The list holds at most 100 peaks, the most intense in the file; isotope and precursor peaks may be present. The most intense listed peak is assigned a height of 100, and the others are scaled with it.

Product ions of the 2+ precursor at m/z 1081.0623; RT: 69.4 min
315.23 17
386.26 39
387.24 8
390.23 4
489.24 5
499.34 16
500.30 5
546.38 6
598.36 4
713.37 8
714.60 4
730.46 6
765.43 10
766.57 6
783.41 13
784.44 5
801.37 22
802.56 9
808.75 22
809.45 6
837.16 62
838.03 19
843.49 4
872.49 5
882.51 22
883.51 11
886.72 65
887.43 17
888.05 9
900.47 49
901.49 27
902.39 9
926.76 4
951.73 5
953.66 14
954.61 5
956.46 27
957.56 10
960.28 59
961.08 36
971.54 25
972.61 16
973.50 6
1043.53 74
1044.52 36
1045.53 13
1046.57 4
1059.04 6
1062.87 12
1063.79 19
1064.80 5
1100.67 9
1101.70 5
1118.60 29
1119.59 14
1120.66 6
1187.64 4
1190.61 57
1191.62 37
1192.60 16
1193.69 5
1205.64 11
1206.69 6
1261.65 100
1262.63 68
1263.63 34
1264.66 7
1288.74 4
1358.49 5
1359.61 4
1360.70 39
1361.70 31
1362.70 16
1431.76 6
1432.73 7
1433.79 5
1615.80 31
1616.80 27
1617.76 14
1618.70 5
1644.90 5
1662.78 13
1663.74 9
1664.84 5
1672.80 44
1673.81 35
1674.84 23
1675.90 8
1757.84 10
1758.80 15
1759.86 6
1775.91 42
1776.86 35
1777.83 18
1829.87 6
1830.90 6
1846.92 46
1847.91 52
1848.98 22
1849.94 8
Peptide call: ELFVGPSAVAFSNEDVIAPAK (prob. 99%)
Calculated monoisotopic mass: 2160.1103 Da
Precursor error: -0.1 ppm
Explained intensity: 77%
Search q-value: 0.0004
Protein match: Large ribosomal subunit protein uL10 (rplJ, Q8E4M6)
Location: 75-95
Organism: Streptococcus agalactiae
Residues the ladder does not order: E1-L2, P6-S7, N13-E14, P19-K21
Labelled peaks: {"315.23": "y3", "386.26": "y4", "387.24": "y4 isotope", "390.23": "b3", "489.24": "b4", "499.34": "y5", "500.30": "y5 isotope", "546.38": "b5", "598.36": "y6", "713.37": "y7", "730.46": "b7", "783.41": "b8-18", "784.44": "b8-18 isotope", "801.37": "b8", "802.56": "b8 isotope", "808.75": "y16^2", "837.16": "y17^2", "872.49": "a9", "882.51": "b9-18", "883.51": "b9-18 isotope", "886.72": "y18^2", "900.47": "b9", "901.49": "b9 isotope", "956.46": "y9", "957.56": "y9 isotope", "960.28": "y19^2", "971.54": "b10", "972.61": "b10 isotope", "1043.53": "y10", "1044.52": "y10 isotope", "1100.67": "b11-18", "1101.70": "b11-18 isotope", "1118.60": "b11", "1119.59": "b11 isotope", "1187.64": "b12-18", "1190.61": "y11", "1191.62": "y11 isotope", "1205.64": "b12", "1206.69": "b12 isotope", "1261.65": "y12", "1262.63": "y12 isotope", "1360.70": "y13", "1361.70": "y13 isotope", "1615.80": "y16", "1616.80": "y16 isotope", "1644.90": "b16-18", "1662.78": "b16", "1663.74": "b16 isotope", "1672.80": "y17", "1673.81": "y17 isotope", "1757.84": "b17-18", "1758.80": "b17-17", "1759.86": "b17-17 isotope", "1775.91": "b17", "1776.86": "b17 isotope", "1829.87": "b18-17", "1830.90": "b18-17 isotope", "1846.92": "b18", "1847.91": "b18 isotope"}

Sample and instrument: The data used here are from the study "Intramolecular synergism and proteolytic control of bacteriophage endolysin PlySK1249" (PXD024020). Species listed for the study: Streptococcus agalactiae FSL S3-026 and Streptococcus dysgalactiae subsp. equisimilis SK1249. Protein cleavage by trypsin. Low-resolution MS/MS; allow 0.5 m/z on fragment masses.